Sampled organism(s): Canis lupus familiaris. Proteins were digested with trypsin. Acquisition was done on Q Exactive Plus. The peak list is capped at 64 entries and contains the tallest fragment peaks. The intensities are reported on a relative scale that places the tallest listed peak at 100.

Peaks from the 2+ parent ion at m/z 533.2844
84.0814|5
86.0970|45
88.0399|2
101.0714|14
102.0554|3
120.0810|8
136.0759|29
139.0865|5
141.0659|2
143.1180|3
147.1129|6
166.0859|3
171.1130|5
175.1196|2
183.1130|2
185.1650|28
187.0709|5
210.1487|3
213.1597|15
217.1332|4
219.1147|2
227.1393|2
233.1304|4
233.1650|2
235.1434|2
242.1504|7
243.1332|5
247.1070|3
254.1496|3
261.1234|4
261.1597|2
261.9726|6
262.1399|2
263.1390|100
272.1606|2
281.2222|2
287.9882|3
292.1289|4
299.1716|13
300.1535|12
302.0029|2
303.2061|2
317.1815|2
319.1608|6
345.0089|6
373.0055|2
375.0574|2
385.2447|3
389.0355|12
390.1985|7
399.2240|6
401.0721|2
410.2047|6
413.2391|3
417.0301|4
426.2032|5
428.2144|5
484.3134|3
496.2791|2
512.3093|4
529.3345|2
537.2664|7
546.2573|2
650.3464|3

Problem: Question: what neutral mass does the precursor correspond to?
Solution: 1064.554 Da, which is the difference m/z − 1.00728 multiplied by 2.

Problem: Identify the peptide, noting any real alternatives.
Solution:
1. VLEGLQYPF: very strong

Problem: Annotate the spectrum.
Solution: 263.1390 y2; 86.0970 immonium L/I; 136.0759 immonium Y; 185.1650 a2; 213.1597 b2; 101.0714 immonium Q; 299.1716 internal GLQ; 300.1535 internal LEG; 120.0810 immonium F; 242.1504 internal LQ; 399.2240 b4; 243.1332 internal LE; 171.1130 internal GL; 426.2032 y3; 428.2144 internal EGLQ; 187.0709 internal EG; 292.1289 internal QY; 261.1234 internal YP; 233.1304 internal YP-CO; 512.3093 b5; 484.3134 a5; 143.1180 internal GL-CO; 413.2391 internal LEGL; 166.0859 y1; 102.0554 immonium E